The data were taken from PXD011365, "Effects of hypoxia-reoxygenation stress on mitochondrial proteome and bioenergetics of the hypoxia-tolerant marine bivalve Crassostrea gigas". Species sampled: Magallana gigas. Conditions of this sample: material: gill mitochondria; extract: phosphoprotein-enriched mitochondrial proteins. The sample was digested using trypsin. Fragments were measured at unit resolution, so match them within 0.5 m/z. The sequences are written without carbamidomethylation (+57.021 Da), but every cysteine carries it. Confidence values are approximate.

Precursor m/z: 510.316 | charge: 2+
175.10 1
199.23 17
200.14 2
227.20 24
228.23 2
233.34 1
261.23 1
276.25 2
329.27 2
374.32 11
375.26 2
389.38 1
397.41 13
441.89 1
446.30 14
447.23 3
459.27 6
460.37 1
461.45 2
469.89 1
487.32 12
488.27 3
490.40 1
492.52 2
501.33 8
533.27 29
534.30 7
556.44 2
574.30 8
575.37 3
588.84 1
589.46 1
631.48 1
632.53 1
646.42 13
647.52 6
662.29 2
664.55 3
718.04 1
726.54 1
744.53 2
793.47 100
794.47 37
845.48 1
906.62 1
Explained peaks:
* 175.10 = y1
* 199.23 = a2
* 227.20 = b2
* 276.25 = y2
* 374.32 = b3
* 375.26 = b3 isotope
* 397.41 = y7(2+)
* 446.30 = y4
* 447.23 = y4 isotope
* 459.27 = a4
* 487.32 = b4
* 488.27 = b4 isotope
* 501.33 = precursor-18(2+)
* 533.27 = y5
* 534.30 = y5 isotope
* 574.30 = b5
* 575.37 = b5 isotope
* 646.42 = y6
* 647.52 = y6 isotope
* 744.53 = b7
* 793.47 = y7
* 794.47 = y7 isotope
What it could be:
- LIFISGITR [very high]
Mods: none; Formula: C48H82N12O12; Calculated mass: 1018.6175 Da; Share of listed intensity explained: 90%; Bonds covered: 6 of 8; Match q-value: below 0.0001; Neutral mass: 1018.617 Da; Residues the ladder does not order: G6-I7